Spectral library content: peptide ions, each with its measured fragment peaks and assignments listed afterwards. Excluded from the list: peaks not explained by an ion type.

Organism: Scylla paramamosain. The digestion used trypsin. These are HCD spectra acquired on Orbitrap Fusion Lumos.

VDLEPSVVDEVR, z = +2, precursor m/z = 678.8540
102.06 4 immonium E
112.09 2 immonium R-NH3
157.10 5 int. PS-CO
158.09 6 y1-NH3
167.08 7 int. PS-H2O
175.12 30 y1
185.09 9 int. PS
187.11 13 a2
201.12 20 int. DL-CO
215.10 28 b2
215.14 8 int. LE-CO
229.12 8 int. DL
243.13 7 int. LE
245.08 4 int. DE
257.16 4 y2-NH3
266.15 8 int. PSV-H2O
274.19 20 y2
284.16 10 int. PSV
328.19 7 b3
344.14 8 int. VDE
358.16 2 int. DLE
383.23 3 int. PSVV
385.22 2 y3-H2O
403.23 23 y3
443.21 3 int. VVDE
450.74 2 y8++
498.26 5 int. PSVVD
501.23 2 y4-NH3
518.26 8 y4
617.33 16 y5
627.30 3 int. PSVVDE
716.39 11 y6
803.42 24 y7
882.47 8 y8-H2O
883.45 4 y8-NH3
900.48 100 y8
1011.51 6 y9-H2O
1029.52 7 y9
1142.60 4 y10
1257.63 3 y11
Reliability: 99%